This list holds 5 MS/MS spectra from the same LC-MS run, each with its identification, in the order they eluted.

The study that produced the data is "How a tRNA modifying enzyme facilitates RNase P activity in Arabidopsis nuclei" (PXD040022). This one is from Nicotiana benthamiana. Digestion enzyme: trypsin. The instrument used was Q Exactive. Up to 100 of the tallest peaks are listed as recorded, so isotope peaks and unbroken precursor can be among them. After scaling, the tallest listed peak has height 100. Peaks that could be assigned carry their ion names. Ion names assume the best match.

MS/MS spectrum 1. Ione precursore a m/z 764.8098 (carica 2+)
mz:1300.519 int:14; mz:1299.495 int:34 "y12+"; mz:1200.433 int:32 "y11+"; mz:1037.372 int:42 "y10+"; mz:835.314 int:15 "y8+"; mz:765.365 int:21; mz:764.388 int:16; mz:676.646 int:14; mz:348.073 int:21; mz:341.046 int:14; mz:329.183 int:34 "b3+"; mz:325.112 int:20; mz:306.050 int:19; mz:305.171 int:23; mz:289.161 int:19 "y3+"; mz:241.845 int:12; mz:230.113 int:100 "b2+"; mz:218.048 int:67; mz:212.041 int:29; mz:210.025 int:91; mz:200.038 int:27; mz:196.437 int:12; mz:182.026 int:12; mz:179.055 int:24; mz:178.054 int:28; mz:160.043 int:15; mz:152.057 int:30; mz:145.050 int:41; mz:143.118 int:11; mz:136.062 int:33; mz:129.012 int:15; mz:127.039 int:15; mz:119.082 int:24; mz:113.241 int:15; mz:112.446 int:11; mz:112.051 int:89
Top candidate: TQVYSDSDDNDGGR (good, 90%)

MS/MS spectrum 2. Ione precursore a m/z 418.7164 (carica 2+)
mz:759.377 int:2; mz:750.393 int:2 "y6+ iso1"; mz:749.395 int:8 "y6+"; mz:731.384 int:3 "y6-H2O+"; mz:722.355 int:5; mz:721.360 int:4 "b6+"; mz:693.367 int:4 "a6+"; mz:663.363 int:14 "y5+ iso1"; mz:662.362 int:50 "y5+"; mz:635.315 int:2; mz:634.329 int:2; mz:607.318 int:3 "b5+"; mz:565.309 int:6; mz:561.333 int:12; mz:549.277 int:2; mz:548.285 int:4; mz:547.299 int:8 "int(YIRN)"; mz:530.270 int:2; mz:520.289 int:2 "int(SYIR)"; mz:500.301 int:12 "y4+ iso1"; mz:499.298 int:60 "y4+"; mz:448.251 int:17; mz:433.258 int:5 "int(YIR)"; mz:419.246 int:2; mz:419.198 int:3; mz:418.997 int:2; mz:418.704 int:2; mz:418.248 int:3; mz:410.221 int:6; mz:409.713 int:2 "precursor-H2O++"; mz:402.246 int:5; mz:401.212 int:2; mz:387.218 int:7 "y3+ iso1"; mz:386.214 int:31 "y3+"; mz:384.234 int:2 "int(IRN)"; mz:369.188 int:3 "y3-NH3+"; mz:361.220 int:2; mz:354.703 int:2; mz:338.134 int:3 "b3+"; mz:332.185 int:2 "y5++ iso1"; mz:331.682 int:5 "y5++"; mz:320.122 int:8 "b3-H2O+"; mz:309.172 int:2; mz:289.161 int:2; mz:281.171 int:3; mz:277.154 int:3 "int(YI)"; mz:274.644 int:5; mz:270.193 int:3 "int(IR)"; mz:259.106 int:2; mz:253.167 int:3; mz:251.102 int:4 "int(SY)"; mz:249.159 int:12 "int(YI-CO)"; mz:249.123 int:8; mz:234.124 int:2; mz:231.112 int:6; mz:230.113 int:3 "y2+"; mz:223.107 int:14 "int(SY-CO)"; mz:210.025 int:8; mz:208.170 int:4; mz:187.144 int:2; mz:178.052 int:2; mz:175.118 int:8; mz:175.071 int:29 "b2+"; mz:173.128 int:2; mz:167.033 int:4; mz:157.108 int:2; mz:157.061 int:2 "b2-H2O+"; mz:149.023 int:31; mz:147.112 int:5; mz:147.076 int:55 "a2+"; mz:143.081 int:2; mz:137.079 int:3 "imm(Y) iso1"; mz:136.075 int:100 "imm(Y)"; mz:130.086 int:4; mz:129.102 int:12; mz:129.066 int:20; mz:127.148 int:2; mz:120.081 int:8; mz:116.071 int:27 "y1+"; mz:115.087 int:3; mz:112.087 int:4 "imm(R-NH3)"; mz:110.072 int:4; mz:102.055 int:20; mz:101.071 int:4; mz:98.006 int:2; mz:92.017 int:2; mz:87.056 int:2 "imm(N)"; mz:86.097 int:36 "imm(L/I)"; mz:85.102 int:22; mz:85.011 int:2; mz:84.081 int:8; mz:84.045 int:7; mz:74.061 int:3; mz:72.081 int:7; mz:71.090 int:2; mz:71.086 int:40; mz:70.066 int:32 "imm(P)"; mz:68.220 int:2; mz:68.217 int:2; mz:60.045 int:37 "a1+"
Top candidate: SSYIRNP (firm, 99%)

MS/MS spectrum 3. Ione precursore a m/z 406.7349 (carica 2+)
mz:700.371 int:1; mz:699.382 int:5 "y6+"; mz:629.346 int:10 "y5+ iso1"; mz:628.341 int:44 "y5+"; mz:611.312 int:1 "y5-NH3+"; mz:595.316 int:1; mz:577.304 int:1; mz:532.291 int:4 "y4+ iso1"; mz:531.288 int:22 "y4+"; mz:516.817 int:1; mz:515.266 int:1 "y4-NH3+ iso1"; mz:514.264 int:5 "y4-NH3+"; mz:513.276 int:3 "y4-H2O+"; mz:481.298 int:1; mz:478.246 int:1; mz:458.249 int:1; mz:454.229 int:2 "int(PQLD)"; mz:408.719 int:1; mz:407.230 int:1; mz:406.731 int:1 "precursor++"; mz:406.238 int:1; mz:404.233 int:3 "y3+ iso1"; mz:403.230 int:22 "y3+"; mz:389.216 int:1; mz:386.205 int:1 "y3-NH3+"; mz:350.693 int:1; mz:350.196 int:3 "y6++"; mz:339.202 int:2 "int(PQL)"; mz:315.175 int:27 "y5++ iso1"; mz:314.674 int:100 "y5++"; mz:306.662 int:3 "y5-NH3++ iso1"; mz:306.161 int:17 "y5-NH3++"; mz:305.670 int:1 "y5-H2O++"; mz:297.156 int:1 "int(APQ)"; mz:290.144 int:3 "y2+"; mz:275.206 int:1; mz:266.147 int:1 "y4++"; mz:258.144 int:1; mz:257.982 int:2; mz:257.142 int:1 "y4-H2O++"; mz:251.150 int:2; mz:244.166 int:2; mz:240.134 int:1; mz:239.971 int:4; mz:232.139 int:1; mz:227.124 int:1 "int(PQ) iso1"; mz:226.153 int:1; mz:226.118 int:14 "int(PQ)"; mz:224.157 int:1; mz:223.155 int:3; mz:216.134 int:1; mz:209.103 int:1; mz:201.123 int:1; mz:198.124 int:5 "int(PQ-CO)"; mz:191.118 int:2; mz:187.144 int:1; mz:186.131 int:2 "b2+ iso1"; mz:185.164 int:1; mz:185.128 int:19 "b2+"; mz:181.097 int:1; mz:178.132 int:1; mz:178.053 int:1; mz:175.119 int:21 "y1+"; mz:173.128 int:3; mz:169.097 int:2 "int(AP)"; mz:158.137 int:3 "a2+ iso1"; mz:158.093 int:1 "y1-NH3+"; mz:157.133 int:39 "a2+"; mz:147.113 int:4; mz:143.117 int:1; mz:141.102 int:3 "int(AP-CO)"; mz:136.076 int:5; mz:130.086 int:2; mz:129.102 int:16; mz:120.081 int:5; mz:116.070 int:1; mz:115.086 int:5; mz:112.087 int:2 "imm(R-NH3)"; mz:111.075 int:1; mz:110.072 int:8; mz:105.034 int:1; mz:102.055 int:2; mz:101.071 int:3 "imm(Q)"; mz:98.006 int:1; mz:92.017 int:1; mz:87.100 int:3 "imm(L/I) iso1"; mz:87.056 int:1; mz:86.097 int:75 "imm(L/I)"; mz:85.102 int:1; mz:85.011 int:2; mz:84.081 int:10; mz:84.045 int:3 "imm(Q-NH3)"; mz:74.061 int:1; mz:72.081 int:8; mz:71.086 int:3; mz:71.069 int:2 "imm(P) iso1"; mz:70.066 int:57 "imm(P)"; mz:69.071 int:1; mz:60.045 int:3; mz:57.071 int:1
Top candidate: IAPQLDR (firm, 99%)

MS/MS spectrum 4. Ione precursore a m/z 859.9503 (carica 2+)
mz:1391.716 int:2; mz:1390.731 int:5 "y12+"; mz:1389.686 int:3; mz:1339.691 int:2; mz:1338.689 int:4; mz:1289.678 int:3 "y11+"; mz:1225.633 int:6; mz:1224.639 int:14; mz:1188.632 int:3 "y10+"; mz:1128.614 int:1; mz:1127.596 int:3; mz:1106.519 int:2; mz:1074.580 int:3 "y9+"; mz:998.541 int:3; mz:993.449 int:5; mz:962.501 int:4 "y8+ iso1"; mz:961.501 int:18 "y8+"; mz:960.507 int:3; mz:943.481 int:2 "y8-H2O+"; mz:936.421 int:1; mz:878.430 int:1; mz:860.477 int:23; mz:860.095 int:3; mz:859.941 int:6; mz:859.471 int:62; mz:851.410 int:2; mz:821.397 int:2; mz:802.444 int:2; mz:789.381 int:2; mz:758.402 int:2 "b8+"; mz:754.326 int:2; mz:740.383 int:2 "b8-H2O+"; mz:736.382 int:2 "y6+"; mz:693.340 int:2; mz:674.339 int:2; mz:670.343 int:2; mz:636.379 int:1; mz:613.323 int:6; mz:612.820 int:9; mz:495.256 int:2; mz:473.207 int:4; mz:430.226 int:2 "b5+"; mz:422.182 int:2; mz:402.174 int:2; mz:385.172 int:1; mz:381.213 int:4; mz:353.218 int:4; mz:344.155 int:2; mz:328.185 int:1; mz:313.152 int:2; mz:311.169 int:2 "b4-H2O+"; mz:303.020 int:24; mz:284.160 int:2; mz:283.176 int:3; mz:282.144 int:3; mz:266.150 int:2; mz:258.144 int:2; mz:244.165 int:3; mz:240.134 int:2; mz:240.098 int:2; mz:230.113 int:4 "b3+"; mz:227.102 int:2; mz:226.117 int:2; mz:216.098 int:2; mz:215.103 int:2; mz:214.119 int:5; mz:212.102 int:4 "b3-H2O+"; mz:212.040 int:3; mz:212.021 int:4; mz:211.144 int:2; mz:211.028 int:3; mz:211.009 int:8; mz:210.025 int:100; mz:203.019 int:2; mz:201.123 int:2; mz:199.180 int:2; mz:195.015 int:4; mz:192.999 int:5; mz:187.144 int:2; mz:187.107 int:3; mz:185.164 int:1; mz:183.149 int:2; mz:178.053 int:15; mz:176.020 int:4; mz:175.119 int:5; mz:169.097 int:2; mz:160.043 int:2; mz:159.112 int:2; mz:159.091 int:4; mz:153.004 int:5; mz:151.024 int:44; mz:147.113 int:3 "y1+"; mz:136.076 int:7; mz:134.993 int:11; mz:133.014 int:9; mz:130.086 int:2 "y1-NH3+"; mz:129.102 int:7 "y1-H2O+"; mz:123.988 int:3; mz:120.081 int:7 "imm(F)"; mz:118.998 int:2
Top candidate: AGTVTTNIPQAIEEFK (good, 90%)

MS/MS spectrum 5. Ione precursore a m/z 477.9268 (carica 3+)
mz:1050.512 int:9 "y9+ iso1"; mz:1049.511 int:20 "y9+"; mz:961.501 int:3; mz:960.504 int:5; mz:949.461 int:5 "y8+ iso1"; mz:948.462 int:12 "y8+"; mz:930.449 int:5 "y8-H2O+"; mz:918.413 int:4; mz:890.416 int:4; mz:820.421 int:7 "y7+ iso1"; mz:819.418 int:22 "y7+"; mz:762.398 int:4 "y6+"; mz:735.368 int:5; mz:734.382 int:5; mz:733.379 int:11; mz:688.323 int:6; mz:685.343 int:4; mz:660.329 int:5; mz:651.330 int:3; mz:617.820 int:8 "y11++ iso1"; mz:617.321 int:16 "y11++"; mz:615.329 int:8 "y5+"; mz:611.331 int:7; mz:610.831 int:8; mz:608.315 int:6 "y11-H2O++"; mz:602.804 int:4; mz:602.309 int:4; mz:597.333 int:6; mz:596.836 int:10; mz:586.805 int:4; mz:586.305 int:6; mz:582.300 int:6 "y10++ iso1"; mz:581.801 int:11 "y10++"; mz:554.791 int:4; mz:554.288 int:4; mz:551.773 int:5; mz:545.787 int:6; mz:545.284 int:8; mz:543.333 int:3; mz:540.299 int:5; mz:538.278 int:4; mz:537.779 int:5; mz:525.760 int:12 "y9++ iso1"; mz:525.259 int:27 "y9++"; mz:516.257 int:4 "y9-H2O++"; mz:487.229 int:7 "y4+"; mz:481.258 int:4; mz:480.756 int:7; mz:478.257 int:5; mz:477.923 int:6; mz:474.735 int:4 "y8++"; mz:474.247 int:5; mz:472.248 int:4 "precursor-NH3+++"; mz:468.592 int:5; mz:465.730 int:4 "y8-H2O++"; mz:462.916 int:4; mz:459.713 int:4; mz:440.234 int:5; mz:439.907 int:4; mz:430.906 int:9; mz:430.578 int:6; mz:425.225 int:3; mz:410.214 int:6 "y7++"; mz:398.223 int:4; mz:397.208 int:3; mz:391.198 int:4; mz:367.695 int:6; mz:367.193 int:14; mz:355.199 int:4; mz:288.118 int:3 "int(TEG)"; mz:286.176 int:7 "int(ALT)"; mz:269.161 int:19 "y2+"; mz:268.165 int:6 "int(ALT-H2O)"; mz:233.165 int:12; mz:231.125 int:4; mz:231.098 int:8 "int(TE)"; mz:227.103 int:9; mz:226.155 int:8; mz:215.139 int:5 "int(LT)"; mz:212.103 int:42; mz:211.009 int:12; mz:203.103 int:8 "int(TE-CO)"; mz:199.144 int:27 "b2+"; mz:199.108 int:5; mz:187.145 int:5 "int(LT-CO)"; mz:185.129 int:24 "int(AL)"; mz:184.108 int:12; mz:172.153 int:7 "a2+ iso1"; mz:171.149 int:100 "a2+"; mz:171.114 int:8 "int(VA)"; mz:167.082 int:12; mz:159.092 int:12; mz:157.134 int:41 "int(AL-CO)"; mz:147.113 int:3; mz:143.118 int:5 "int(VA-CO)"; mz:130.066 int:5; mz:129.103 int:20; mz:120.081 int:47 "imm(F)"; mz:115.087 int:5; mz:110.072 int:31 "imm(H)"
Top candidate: VVALTEGFKSMHL (firm, 99%)